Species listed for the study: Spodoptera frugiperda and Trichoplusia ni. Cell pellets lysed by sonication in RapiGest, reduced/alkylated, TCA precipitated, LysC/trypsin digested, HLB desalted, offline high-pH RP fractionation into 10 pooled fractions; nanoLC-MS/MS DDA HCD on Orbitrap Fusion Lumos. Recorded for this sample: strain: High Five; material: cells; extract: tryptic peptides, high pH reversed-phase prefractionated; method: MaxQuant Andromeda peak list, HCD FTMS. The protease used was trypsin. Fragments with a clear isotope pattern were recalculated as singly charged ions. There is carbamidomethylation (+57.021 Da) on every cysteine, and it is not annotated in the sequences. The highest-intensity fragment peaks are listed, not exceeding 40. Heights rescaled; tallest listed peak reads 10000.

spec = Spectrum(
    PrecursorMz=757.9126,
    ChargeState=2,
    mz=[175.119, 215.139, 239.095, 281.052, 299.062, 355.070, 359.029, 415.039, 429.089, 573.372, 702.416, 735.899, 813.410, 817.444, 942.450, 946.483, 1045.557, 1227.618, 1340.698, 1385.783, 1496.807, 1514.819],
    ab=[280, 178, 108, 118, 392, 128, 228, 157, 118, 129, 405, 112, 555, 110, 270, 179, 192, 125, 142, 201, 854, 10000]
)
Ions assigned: y1 (175.12), y5 (573.37), y6 (702.42), y7 (817.44), y8 (946.48), y9 (1045.56), y12 (1385.78), b7 (813.41), b8 (942.45), b11 (1227.62), b12 (1340.70), a2 (215.14), p (1514.82)
Sequence: ELARVEDEIATLR
Confidence in the match: very high
Molecular formula: C64H111N19O23; Calculated monoisotopic mass: 1513.8100 Da; Precursor mass error: +0.4 ppm; Explained intensity: 85%; Neutral mass: 1513.811 Da; Residues whose order the peaks leave open: L2-R4, I9-T11